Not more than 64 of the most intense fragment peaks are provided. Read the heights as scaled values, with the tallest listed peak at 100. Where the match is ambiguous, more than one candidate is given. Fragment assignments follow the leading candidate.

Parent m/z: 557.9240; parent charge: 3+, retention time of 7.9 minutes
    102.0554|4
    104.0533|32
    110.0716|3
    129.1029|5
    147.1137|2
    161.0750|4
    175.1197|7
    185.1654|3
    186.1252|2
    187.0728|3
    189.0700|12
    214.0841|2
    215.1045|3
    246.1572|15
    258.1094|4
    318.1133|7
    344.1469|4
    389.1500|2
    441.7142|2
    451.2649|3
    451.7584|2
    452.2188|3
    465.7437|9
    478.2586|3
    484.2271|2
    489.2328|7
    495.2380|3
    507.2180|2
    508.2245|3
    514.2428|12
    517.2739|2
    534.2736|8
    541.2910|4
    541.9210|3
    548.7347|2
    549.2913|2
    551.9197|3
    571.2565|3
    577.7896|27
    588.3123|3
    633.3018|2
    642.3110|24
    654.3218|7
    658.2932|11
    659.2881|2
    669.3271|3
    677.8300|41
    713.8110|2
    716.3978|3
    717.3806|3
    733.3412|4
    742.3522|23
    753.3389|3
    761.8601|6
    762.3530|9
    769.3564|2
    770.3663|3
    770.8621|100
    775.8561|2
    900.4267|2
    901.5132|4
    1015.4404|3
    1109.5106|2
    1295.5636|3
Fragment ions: 175.1197 y1 +R, 246.1572 y2 +A, 517.2739 y5 +AAE, 588.3123 y6 +A, 465.7437 y9 2+ +GRE, 534.2736 y10 2+ +H, 577.7896 y11 2+ +S, 642.3110 y12 2+ +E, 677.8300 y13 2+ +A, 452.2188 y13 3+, 742.3522 y14 2+ +E, 495.2380 y14 3+, 770.8621 y15 2+ +G, 514.2428 y15 3+, 189.0700 b2 +MG, 318.1133 b3 +E, 389.1500 b4 +A, 713.8110 b14 2+, 633.3018 y12-H2O 2+, 733.3412 y14-H2O 2+, 761.8601 y15-H2O 2+, 762.3530 y15-NH3 2+, 161.0750 a2, 551.9197 precursor-H2O 3+, 187.0728 internal-GE, 258.1094 internal-GEA, 102.0554 immonium E, 104.0533 immonium M, 110.0716 immonium H
Candidate peptides:
  MGEAESHGREAAAEAR (confidence 0.99)
Theoretical neutral mass: 1670.7431 Da
Precursor error: +4.2 ppm
Matched intensity: 77%
Source protein: Methyl-accepting chemotaxis protein (DVU_3082, Q726M4)
Location: 263-278
Species: Nitratidesulfovibrio vulgaris
Measured neutral mass: 1670.750 Da
Residues the ladder does not order: G8-E10, A12-E14
Apparently also in the isolation window: VDELSSGHDR (2+), giving 215.1045 b2, 344.1469 b3, 484.2271 y4, 658.2932 y6, 900.4267 y8

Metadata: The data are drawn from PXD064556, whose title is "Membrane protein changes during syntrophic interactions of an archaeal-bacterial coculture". Species listed for the study: Nitratidesulfovibrio vulgaris str. Hildenborough and Methanococcus maripaludis S2. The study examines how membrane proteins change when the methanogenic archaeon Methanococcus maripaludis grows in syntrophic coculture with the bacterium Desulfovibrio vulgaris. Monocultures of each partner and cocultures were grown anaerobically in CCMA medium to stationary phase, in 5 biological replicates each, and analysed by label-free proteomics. Conditions of this sample: material: whole cells; medium: CCMA medium, anaerobic, 37 °C; time: stationary phase. Enzymatic digestion was performed using trypsin. Acquisition details: instrument Orbitrap Exploris 480, fragmentation HCD.